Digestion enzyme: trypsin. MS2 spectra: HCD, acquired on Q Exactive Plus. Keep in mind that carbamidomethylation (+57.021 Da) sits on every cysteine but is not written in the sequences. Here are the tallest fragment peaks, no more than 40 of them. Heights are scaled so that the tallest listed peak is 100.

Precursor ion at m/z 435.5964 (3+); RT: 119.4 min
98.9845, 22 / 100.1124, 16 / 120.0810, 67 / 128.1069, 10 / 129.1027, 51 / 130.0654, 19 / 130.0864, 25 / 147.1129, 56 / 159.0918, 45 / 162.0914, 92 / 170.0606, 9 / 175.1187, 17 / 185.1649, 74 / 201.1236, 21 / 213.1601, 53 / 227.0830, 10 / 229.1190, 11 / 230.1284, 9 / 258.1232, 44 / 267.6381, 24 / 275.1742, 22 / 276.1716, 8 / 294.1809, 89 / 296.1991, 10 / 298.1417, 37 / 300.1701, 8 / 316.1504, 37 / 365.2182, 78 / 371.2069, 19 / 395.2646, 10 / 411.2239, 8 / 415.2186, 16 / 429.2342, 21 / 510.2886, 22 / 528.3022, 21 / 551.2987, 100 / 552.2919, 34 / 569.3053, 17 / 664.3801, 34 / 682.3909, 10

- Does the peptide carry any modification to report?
  Negative.

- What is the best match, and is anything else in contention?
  {"LVLDSIIWAFK": "99%"}

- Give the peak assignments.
  y4 = 551.2987 | y2 = 294.1809 | y3 = 365.2182 | a2 = 185.1649 | imm(F) = 120.0810 | y1 = 147.1129 | b2 = 213.1601 | y1-H2O = 129.1027 | imm(W) = 159.0918 | int. WA = 258.1232 | int. LDS-H2O = 298.1417 | int. LDS = 316.1504 | y5 = 664.3801 | y1-NH3 = 130.0864 | y4-NH3++ = 267.6381 | b5-H2O = 510.2886 | b5 = 528.3022 | int. SI = 201.1236 | int. LDSI = 429.2342 | int. IWA = 371.2069 | int. VLDS = 415.2186 | int. LD = 229.1190 | int. WA-CO = 230.1284 | y2-H2O = 276.1716 | int. IW = 300.1701

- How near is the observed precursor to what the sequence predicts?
  m/z (calc) = 435.5919; error = +10.2 ppm.